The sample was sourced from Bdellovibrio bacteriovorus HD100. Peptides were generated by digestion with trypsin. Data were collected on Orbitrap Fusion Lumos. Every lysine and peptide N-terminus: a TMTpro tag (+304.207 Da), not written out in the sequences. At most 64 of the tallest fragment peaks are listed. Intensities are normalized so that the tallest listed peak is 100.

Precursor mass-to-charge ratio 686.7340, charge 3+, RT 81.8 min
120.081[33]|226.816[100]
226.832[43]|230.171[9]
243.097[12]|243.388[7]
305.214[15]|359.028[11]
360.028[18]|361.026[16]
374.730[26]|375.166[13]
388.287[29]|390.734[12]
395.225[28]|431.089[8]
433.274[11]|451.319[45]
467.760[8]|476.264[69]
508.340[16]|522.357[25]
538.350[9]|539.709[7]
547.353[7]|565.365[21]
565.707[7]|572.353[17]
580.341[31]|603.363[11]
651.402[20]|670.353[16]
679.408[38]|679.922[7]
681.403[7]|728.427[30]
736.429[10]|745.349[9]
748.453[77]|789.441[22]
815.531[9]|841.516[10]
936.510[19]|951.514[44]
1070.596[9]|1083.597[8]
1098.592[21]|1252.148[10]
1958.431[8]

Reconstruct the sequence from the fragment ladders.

Charge 3+ and m/z 686.7340 put the neutral mass of the precursor at 2057.180 Da.

y ladder (C-terminus first), start = water + proton (19.018):
y1 451.319: +432.301 = K(+304.21)
y2 522.357: +71.038 = A
y3 651.402: +129.045 = E
y4 748.453: +97.051 = P
Going from the last y ion to the whole peptide (MH+): 1309.73 = a gap, left open

In the b series, reading runs from the N-terminus and begins at a proton (1.007):
b1 433.274: +432.267 = Q with the terminal +304.21
b2 580.341: +147.067 = F
b3 679.408: +99.067 = V
b? 951.514: +272.106 = a gap, left open
b? 1098.592: +147.078 = F

Across the two ladders, b 1098.592 to the complement of y 748.453: 212.15 = a gap consistent with L/I + V

What the steps support is QFV[272.106 Da]F[212.15 Da]PEAK; they leave the rest open.

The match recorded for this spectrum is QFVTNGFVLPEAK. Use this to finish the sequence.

The gap of 272.106 is TNG, calculated 272.112.
The gap of 212.15 is VL, calculated 212.152.
The whole peptide comes to 2057.181 Da, against 2057.180 measured.

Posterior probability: 99%
Annotation:
  451.319 y1
  522.357 y2
  651.402 y3
  748.453 y4
  374.730 y4++
  433.274 b1
  580.341 b2
  679.408 b3
  951.514 b6
  1098.592 b7
  1070.596 a7
  120.081 immonium F
  305.214 tag ion